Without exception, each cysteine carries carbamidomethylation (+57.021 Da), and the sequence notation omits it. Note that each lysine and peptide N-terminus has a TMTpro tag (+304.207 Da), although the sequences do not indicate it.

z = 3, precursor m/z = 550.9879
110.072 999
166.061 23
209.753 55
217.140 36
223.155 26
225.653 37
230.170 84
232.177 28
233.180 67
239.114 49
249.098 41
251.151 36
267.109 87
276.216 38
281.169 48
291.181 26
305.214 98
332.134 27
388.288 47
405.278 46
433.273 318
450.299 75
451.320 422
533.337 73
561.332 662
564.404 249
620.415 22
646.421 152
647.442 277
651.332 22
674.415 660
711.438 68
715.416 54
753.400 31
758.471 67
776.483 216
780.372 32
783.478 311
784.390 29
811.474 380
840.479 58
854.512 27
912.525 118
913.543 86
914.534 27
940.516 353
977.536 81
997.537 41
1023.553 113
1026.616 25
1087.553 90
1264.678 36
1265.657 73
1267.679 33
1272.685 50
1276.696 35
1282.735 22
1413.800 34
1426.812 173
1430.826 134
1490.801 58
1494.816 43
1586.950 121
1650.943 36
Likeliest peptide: QQLHEM(+15.99)LK
ID confidence: almost certain, 99%
Next best: n/a
Theoretical neutral mass: 1649.9420 Da
Matched intensity: 77%
Cleavages seen: 7 of 7
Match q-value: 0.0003
Protein: Dystrophin-like (LOC103067867, A0A9F2R3D7)
Order not fixed by the main ion series: none
What each peak is: imm(H) (110.072), int LH-CO (223.155), int HE-CO (239.114), int HE-H2O (249.098), int LH (251.151), int HE (267.109), cleaved tag (305.214), a1 (405.278), b1 (433.273), y1 (451.320), a2 (533.337), b2 (561.332), y2 (564.404), a3 (646.421), y3-CH4SO (647.442), b3 (674.415), y3 (711.438), y4-CH4SO (776.483), a4 (783.478), b4 (811.474), y4 (840.479), a5 (912.525), y5-CH4SO (913.543), b5 (940.516), y5 (977.536), b6-CH4SO (1023.553), b6 (1087.553), precursor (1650.943)

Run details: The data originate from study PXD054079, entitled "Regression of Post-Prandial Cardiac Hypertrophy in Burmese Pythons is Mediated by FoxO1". This sample is of Python bivittatus origin. Recorded for this sample: material: heart ventricle tissue; mixed: pooled feeding timepoints (TMT multiplex). The digesting enzyme was trypsin. The instrument used was Q Exactive HF-X. Fragment m/z values are singly charged equivalents where a charge could be assigned, and as recorded otherwise.